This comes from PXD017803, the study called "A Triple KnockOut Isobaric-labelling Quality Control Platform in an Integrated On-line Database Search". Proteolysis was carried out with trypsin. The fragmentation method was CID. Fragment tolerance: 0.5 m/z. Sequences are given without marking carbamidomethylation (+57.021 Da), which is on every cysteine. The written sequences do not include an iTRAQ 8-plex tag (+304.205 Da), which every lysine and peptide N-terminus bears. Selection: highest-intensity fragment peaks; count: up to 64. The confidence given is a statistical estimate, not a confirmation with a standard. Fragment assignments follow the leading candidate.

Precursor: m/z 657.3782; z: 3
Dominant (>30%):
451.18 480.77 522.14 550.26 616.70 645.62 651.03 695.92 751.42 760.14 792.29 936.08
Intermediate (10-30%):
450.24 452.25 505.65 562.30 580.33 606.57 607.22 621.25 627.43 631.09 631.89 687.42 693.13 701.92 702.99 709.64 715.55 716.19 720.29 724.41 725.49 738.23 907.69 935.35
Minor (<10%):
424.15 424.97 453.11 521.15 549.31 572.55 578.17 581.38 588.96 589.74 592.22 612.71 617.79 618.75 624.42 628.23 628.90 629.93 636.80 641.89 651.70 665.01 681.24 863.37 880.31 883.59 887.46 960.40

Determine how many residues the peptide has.
13 amino acid residues.

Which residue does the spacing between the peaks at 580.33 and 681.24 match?
The residue matching the gap of 100.91 is threonine (T), residue mass 101.05.

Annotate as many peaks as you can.
451.18 y1+ +K; 580.33 y2+ +E; 681.24 y3+ +T; 738.23 y4+ +G; 505.65 y7++ +SNA; 618.75 y9++ +LI; 960.40 b6+; 480.77 b6++; 616.70 b9++ +SNA; 645.62 b10++ +G; 695.92 b11++ +T; 760.14 b12++ +E; 720.29 y4-H2O+; 751.42 b12-H2O++; 592.22 a3+; 562.30 y8++ or y2-H2O+; 452.25 y1+ 13C

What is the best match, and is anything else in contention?
PAFNLISNAGTEK (confidence 99%)

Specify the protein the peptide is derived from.
Nucleoporin NUP2 (NUP2, P32499), residues 414 to 426.

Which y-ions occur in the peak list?
y1, y2, y3, y4, y7 and y9.

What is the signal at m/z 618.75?
The peak at m/z 618.75 is assigned to y9++, which represents the last 9 residues (LISNAGTEK), charge 2+.

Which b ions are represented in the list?
b6, b9, b10, b11 and b12.